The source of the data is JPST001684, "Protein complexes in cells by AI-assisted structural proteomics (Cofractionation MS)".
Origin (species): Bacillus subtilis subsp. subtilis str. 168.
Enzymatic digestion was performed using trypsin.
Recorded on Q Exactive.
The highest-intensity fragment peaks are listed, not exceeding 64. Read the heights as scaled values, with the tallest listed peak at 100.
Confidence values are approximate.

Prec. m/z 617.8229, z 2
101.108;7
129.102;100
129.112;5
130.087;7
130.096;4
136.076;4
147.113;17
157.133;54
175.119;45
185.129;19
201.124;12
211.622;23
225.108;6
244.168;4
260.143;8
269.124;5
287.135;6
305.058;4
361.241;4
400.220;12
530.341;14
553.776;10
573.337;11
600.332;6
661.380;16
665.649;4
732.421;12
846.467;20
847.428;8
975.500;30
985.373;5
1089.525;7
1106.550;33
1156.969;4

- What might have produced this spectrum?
  KMENAMGLGRK [confident]

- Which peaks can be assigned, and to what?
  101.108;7 [a1]
129.102;100 [y1-18]
129.112;5 [immonium R]
130.087;7 [y1-17]
130.096;4 [?]
136.076;4 [?]
147.113;17 [y1]
157.133;54 [?]
175.119;45 [?]
185.129;19 [?]
201.124;12 [?]
211.622;23 [?]
225.108;6 [?]
244.168;4 [?]
260.143;8 [b2]
269.124;5 [?]
287.135;6 [?]
305.058;4 [?]
361.241;4 [?]
400.220;12 [?]
530.341;14 [y5]
553.776;10 [y10(2+)]
573.337;11 [?]
600.332;6 [?]
661.380;16 [y6]
665.649;4 [?]
732.421;12 [y7]
846.467;20 [y8]
847.428;8 [?]
975.500;30 [y9]
985.373;5 [?]
1089.525;7 [y10-17]
1106.550;33 [y10]
1156.969;4 [?]

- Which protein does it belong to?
  Tryptophan--tRNA ligase (trpS, P21656), residues 318 to 328.